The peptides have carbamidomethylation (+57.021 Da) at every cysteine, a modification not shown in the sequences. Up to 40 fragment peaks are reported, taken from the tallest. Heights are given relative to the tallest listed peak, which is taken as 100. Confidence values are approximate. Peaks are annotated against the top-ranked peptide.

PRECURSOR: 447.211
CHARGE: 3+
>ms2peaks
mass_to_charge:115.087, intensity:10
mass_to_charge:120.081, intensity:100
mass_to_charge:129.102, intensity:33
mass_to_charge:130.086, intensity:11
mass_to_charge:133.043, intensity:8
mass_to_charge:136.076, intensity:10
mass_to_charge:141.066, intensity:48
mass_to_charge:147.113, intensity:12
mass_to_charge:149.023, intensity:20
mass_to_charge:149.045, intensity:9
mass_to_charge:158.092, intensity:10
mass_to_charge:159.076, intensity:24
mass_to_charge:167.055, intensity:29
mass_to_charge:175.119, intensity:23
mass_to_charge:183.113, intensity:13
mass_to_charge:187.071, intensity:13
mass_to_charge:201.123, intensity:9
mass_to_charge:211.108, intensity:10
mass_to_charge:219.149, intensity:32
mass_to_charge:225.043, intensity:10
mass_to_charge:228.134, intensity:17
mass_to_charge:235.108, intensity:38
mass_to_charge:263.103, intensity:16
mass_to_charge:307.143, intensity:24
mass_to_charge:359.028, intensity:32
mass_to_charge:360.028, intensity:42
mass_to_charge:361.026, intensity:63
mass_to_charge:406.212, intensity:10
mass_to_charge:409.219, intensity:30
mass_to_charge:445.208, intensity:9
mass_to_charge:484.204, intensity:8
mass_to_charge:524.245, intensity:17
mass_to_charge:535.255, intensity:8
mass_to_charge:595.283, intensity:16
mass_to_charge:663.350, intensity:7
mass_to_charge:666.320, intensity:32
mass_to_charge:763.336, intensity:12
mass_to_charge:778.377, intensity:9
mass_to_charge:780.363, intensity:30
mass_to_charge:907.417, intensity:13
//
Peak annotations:
m/z 147.113: y1 +K
m/z 307.143: y2 +C
m/z 406.212: y3 +V
m/z 535.255: y4 +E
m/z 663.350: y5 +K
m/z 778.377: y6 +D
m/z 907.417: y7 +E
m/z 187.071: b2 +AD
m/z 129.102: y1-H2O
m/z 130.086: y1-NH3
m/z 445.208: y7-H2O++
m/z 159.076: a2
m/z 120.081: immonium F
m/z 133.043: immonium C(cam)
Peptide matches:
#1 ADFVEDKEVCK - 0.99
Modifications: only the fixed ones | Calculated mass: 1338.6126 Da | Intensity explained: 32% | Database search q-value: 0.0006 | Source protein: Albumin (Alb, P02770) | Residues: 331-341 | Residues whose order the peaks leave open: A1-D2, F3-V4

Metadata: Derived from Rattus norvegicus. Sample details: method: nanoLC-MS/MS, data-dependent acquisition, label-free. Enzymatic digestion was performed using trypsin.